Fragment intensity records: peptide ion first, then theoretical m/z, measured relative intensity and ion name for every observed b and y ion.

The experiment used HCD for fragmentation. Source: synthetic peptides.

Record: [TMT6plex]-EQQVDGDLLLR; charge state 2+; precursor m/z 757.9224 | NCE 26
175.119 Th, 37 y1; 288.203 Th, 3 y2
359.213 Th, 26 b1; 401.287 Th, 4 y3
487.271 Th, 14 b2; 514.371 Th, 100 y4
615.330 Th, 15 b3; 629.398 Th, 1 y5
686.420 Th, 100 y6; 714.398 Th, 14 b4
801.446 Th, 12 y7; 829.425 Th, 93 b5
886.447 Th, 2 b6; 900.515 Th, 9 y8
1001.474 Th, 88 b7; 1028.573 Th, 8 y9
1114.558 Th, 18 b8; 1156.632 Th, 16 y10
1227.642 Th, 20 b9; 1340.726 Th, 18 b10

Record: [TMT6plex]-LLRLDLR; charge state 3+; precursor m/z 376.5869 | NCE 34
175.119 Th, 21 y1; 288.203 Th, 100 y2
306.723 Th, 13 b3²⁺; 343.254 Th, 23 b1
363.265 Th, 2 b4²⁺; 393.253 Th, 3 y6²⁺
403.230 Th, 12 y3; 420.779 Th, 77 b5²⁺
456.338 Th, 10 b2; 477.321 Th, 3 b6²⁺
516.314 Th, 7 y4

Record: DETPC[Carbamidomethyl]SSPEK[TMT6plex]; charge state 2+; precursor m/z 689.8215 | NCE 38
245.077 Th, 31 b2; 346.124 Th, 8 b3
376.276 Th, 25 y1; 468.737 Th, 4 y6²⁺
505.318 Th, 8 y2; 517.263 Th, 25 y7²⁺
567.787 Th, 3 y8²⁺; 602.371 Th, 100 y3
689.403 Th, 31 y4; 776.435 Th, 44 y5
936.466 Th, 14 y6; 1033.519 Th, 16 y7

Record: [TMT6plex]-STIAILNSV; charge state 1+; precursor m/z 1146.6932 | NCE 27
317.202 Th, 3 b1; 418.250 Th, 9 b2
531.334 Th, 30 b3; 602.371 Th, 64 b4
715.455 Th, 100 b5; 828.539 Th, 71 b6
942.582 Th, 38 b7; 1029.614 Th, 24 b8

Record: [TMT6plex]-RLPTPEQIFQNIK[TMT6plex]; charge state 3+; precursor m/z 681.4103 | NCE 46
193.639 Th, 8 b1²⁺; 250.181 Th, 5 b2²⁺
298.708 Th, 3 b3²⁺; 349.232 Th, 11 b4²⁺
376.276 Th, 100 y1; 386.271 Th, 34 b1
397.758 Th, 4 b5²⁺; 462.279 Th, 69 b6²⁺
489.360 Th, 37 y2; 499.355 Th, 14 b2
526.309 Th, 73 b7²⁺; 560.340 Th, 6 y7²⁺
582.851 Th, 9 b8²⁺; 596.408 Th, 2 b3
603.403 Th, 39 y3; 656.385 Th, 4 b9²⁺
697.456 Th, 10 b4; 720.414 Th, 3 b10²⁺
731.461 Th, 16 y4; 777.435 Th, 2 b11²⁺
794.509 Th, 1 b5; 878.530 Th, 22 y5
923.551 Th, 41 b6; 991.614 Th, 3 y6
1051.610 Th, 23 b7; 1119.672 Th, 4 y7
1164.694 Th, 2 b8

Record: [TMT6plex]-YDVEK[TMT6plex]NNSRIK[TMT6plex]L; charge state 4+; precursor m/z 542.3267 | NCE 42
132.102 Th, 6 y1; 379.776 Th, 4 y4²⁺
393.234 Th, 21 b1; 423.292 Th, 8 y5²⁺
477.645 Th, 17 y8³⁺; 480.314 Th, 4 y6²⁺
489.360 Th, 75 y2; 508.260 Th, 100 b2
520.659 Th, 6 y9³⁺; 522.288 Th, 15 b9³⁺
537.335 Th, 8 y7²⁺; 547.318 Th, 34 b5²⁺
553.682 Th, 49 y10³⁺; 559.982 Th, 2 b10³⁺
592.024 Th, 17 y11³⁺; 602.444 Th, 36 y3
604.340 Th, 30 b6²⁺; 607.329 Th, 25 b3
661.361 Th, 17 b7²⁺; 704.877 Th, 11 b8²⁺
715.964 Th, 2 y8²⁺; 736.371 Th, 15 b4
839.470 Th, 2 b10²⁺; 887.533 Th, 2 y11²⁺

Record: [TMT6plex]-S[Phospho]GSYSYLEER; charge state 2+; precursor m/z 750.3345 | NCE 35
175.119 Th, 80 y1; 304.162 Th, 100 y2
397.169 Th, 18 b1; 433.204 Th, 7 y3
541.222 Th, 4 b3; 546.288 Th, 8 y4
704.285 Th, 6 b4; 709.352 Th, 10 y5
791.317 Th, 3 b5; 796.384 Th, 15 y6
954.381 Th, 4 b6; 959.447 Th, 10 y7
1046.479 Th, 7 y8; 1067.465 Th, 5 b7
1103.500 Th, 21 y9; 1196.507 Th, 7 b8